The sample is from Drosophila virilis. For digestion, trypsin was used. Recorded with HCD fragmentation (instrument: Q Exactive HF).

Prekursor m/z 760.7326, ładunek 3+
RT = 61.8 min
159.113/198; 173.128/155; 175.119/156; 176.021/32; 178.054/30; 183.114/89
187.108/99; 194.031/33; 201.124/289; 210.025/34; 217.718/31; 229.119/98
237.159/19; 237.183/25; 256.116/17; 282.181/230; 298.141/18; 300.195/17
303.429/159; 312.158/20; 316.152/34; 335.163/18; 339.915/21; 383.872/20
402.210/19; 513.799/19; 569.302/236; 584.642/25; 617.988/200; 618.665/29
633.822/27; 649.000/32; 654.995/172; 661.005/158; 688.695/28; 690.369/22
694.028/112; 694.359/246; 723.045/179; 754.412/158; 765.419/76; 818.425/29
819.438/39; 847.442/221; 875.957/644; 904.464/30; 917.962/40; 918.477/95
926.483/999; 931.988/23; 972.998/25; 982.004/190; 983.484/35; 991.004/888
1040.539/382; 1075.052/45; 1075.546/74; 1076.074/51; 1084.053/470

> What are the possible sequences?
ISVETGGEKIEYRVWNPFR
P(correct): 99%
Alternative assignments: none

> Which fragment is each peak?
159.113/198 [internal SV-CO]; 173.128/155 [a2]; 175.119/156 [y1]; 176.021/32 [?]; 178.054/30 [?]; 183.114/89 [b2-H2O]
187.108/99 [internal SV]; 194.031/33 [?]; 201.124/289 [b2]; 210.025/34 [?]; 217.718/31 [?]; 229.119/98 [internal VE]
237.159/19 [?]; 237.183/25 [?]; 256.116/17 [?]; 282.181/230 [b3-H2O]; 298.141/18 [internal SVE-H2O]; 300.195/17 [b3]
303.429/159 [?]; 312.158/20 [?]; 316.152/34 [internal SVE]; 335.163/18 [?]; 339.915/21 [?]; 383.872/20 [?]
402.210/19 [y3-NH3]; 513.799/19 [?]; 569.302/236 [y8++]; 584.642/25 [?]; 617.988/200 [?]; 618.665/29 [?]
633.822/27 [y9++]; 649.000/32 [?]; 654.995/172 [?]; 661.005/158 [y16+++]; 688.695/28 [?]; 690.369/22 [y10++]
694.028/112 [y17+++]; 694.359/246 [y17+++ isotope]; 723.045/179 [?]; 754.412/158 [y11++]; 765.419/76 [?]; 818.425/29 [y6]
819.438/39 [?]; 847.442/221 [y13++]; 875.957/644 [y14++]; 904.464/30 [?]; 917.962/40 [y15-NH3++]; 918.477/95 [?]
926.483/999 [y15++]; 931.988/23 [?]; 972.998/25 [?]; 982.004/190 [y16-H2O++]; 983.484/35 [?]; 991.004/888 [y16++]
1040.539/382 [y17++]; 1075.052/45 [y18-H2O++]; 1075.546/74 [y18-NH3++]; 1076.074/51 [?]; 1084.053/470 [y18++]